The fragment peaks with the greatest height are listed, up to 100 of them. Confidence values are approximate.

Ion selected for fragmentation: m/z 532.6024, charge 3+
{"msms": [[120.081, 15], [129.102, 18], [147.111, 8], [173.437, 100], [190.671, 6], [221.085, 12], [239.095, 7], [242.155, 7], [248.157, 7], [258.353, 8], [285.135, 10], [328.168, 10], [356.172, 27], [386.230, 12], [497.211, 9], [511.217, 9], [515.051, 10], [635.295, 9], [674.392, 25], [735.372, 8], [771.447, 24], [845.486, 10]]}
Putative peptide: FHAPEDQPPVMVTK (high)
Chemical formula: C72H110N18O21S; Calculated mass: 1594.7814 Da; Intensity explained: 44%; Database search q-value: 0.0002; Species: Mus musculus; Neutral mass: 1594.785 Da; Order taken from the database: F1-H2, P4-Q7, P9-V12
Marked peaks: 356.172 b3, 674.392 y6, 771.447 y7, 129.102 y1-H2O, 120.081 Imm-F, 386.230 y7++, 328.168 int(PVM), 285.135 b2, 147.111 y1, 248.157 y2

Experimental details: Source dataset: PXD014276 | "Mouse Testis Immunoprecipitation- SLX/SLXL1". Species sampled: Mus musculus. Sample conditions: material: testis lysate; treatment: SLX/SLXL1 antibody immunoprecipitation. The proteins had been digested by trypsin. Fragmentation by HCD.